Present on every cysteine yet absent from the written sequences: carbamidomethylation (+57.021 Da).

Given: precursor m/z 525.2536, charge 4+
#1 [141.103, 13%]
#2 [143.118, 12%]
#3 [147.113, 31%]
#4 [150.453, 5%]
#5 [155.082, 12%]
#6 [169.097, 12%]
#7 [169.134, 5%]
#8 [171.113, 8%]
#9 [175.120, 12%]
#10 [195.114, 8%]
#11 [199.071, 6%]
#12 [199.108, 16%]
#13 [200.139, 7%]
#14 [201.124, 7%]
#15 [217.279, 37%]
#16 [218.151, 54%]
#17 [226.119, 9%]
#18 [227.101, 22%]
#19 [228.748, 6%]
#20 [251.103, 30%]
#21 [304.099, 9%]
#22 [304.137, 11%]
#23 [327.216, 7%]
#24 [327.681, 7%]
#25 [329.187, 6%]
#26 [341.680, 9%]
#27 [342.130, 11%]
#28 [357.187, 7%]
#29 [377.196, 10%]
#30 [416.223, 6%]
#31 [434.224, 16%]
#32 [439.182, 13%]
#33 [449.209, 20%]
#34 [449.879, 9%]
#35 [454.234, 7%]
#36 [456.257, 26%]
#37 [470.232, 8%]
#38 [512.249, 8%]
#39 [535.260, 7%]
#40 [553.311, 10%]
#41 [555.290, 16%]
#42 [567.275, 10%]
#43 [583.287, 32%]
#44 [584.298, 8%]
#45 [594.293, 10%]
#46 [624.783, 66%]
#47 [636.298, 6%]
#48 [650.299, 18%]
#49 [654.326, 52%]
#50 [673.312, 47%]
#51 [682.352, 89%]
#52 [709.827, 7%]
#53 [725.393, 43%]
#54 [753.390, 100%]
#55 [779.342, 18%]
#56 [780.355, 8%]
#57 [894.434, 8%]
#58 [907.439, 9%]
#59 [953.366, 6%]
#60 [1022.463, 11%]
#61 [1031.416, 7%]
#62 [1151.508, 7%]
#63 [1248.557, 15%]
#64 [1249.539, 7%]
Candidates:
#1 VAREPEAPPEDKESESEAK: 0.99
PTMs: none
Chemical formula: C87H140N24O36
Calculated monoisotopic mass: 2096.9862 Da
Intensity explained: 68%
Bonds covered: 15 of 18
Source protein: Phosphatidate cytidylyltransferase 2 (CDS2, A0JNC1)
Location: 8-26
Species: Bos taurus
Neutral mass: 2096.985 Da
Residues the ladder does not order: V1-A2, S14-E15, S16-E17
What each peak is:
y1: 147.113
y2: 218.151
y4: 434.224
y6: 650.299
y7: 779.342
y8: 907.439
y9: 1022.463
y10: 1151.508
y11: 1248.557
y11^2: 624.783
y12^2: 673.312
y12^3: 449.209
b2: 171.113
b3: 327.216
b4: 456.257
b5: 553.311
b6: 682.352
b6^2: 341.680
b7: 753.390
b7^2: 377.196
y2-H2O: 200.139
y2-NH3: 201.124
a2: 143.118
a7: 725.393
AP-CO internal: 141.103
AP internal: 169.097
PP internal: 195.114
EP-CO internal: 199.108
EP internal: 227.101
PED internal: 342.130
ARE internal: 357.187
PPED internal: 439.182
REPE internal: 512.249
PPEDK internal: 567.275

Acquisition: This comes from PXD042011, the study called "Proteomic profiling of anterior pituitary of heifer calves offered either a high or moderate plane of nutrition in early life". The sample was sourced from Bos taurus. Conditions of this sample: material: anterior pituitary; time: 21 weeks of age. The protease used was trypsin. Peptides were fragmented with HCD and the spectra were recorded on Q Exactive HF.